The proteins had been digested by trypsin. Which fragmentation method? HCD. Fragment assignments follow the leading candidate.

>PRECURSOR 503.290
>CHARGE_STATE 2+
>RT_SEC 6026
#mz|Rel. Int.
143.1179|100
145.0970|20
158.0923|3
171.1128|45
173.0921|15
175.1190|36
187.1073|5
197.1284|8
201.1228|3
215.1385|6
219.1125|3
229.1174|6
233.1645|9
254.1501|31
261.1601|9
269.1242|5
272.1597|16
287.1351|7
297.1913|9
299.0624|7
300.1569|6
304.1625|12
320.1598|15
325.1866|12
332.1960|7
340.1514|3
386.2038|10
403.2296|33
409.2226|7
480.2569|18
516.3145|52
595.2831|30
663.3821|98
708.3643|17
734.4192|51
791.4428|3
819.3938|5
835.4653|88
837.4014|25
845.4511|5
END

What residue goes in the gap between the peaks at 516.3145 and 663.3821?
A gap of 147.0676 fits phenylalanine (F), residue mass 147.0684.

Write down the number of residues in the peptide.
It has 9 residues.

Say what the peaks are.
175.1190  y1 +R
304.1625  y2 +E
403.2296  y3 +V
516.3145  y4 +I
663.3821  y5 +F
332.1960  y5(2+)
734.4192  y6 +A
835.4653  y7 +T
171.1128  b2 +GI
272.1597  b3 +T
158.0923  y1-NH3
287.1351  y2-NH3
386.2038  y3-NH3
254.1501  b3-H2O
325.1866  b4-H2O
143.1179  a2
145.0970  TA-CO internal
173.0921  TA internal
197.1284  IT-H2O internal
201.1228  VE-CO internal
215.1385  IT internal
219.1125  AF internal
229.1174  VE internal
233.1645  FI-CO internal
261.1601  FI internal
320.1598  TAF internal

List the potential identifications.
GITAFIVER - almost certain

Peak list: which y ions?
y1, y2, y3, y4, y5, y6 and y7.

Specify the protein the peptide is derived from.
Short/branched chain specific acyl-CoA dehydrogenase, mitochondrial (B9G79_09220, A0A1Z3N8D1, Bdellovibrio bacteriovorus), residues 188 to 196.

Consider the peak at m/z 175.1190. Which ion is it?
m/z: 175.1190 | Ion: y1 | Description: the last residue (R), charge 1+